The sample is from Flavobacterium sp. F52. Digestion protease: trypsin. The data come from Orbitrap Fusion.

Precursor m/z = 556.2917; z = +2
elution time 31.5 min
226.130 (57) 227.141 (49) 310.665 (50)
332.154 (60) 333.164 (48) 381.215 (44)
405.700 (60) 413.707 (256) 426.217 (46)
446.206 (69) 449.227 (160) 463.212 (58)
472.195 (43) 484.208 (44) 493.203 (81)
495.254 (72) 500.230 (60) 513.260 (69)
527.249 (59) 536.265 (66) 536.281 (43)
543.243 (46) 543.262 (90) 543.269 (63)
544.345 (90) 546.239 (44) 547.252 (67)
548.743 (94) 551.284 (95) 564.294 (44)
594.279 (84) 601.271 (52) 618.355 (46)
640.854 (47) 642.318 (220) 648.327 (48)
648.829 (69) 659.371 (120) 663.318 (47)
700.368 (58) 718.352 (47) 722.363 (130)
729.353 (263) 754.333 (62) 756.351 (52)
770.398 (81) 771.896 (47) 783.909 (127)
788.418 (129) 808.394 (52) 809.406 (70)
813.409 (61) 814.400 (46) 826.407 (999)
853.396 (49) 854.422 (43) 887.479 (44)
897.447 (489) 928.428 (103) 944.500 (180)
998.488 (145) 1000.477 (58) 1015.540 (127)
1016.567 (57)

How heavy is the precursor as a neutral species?
Take the m/z, subtract 1.00728, multiply what remains by 2, and you get 1110.569 Da.

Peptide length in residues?
Its length is 10 residues.

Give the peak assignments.
381.215 is y3 +FSK, 495.254 is y4 +N, 642.318 is y5 +F, 729.353 is y6 +S, 826.407 is y7 +P, 413.707 is y7²⁺, 897.447 is y8 +A, 449.227 is y8²⁺, 998.488 is y9 +T, 808.394 is y7-H2O, 446.206 is int(PSFN)

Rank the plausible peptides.
  ITAPSFNFSK - 99%